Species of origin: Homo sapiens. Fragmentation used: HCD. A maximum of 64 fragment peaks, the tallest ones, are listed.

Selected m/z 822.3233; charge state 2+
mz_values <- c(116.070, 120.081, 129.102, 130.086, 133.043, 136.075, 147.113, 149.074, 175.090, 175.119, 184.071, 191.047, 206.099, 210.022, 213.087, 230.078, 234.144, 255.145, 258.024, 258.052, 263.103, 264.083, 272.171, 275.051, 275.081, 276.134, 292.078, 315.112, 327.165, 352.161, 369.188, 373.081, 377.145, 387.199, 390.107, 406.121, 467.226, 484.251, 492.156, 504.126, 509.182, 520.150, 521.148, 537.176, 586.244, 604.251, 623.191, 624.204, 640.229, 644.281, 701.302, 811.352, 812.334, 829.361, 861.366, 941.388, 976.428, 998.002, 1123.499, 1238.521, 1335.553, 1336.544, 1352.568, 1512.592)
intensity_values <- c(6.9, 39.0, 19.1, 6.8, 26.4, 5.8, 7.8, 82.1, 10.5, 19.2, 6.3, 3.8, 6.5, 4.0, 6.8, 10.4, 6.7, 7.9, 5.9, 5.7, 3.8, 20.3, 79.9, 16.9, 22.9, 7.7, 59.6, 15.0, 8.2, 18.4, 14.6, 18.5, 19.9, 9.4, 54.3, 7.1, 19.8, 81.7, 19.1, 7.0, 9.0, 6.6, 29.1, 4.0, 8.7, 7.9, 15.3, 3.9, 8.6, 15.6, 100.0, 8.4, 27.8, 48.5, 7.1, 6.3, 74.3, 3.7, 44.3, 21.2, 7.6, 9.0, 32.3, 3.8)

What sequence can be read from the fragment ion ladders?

Neutral mass 1642.632 Da (precursor m/z 822.3233, 2+).

With water plus a proton (19.018) as the starting point, the y ladder from the C-terminus reads:
y1 116.070: +97.052 = P
y2 272.171: +156.101 = R
y3 387.199: +115.028 = D
y4 484.251: +97.052 = P
y5 644.281: +160.030 = C(+57.02)
y6 701.302: +57.021 = G
y7 829.361: +128.059 = Q
y8 976.428: +147.067 = F
y9 1123.499: +147.071 = F
y10 1238.521: +115.022 = D
y11 1352.568: +114.047 = N
y12 1512.592: +160.024 = C(+57.02)
Taking the last y ion from MH+ leaves 131.05 = M

From the N-terminus, the b series, with one proton (1.007) as its origin:
b2 292.078: +291.071 = a gap consistent with C(+57.02) + M
b3 406.121: +114.043 = N
b4 521.148: +115.027 = D

Matched peptide: MC[+57.0215]NDFFQGC[+57.0215]PDRP. Calculated mass: 1642.633 Da.

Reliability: 99%
Marked peaks:
116.070: y1
120.081: imm(F)
133.043: imm(C(cam))
213.087: internal-PD
230.078: internal-ND
255.145: y2-17
263.103: internal-DF
264.083: a2
272.171: y2
275.081: internal-C[+57.0215]N
276.134: internal-FQ
292.078: b2
315.112: internal-GC[+57.0215]P
369.188: y3-18
377.145: internal-NDF
387.199: y3
390.107: internal-C[+57.0215]ND
406.121: b3
467.226: y4-17
484.251: y4
504.126: b4-17
521.148: b4
537.176: internal-C[+57.0215]NDF
644.281: y5
701.302: y6
811.352: y7-18
812.334: y7-17
829.361: y7
976.428: y8
1123.499: y9
1238.521: y10
1352.568: y11
1512.592: y12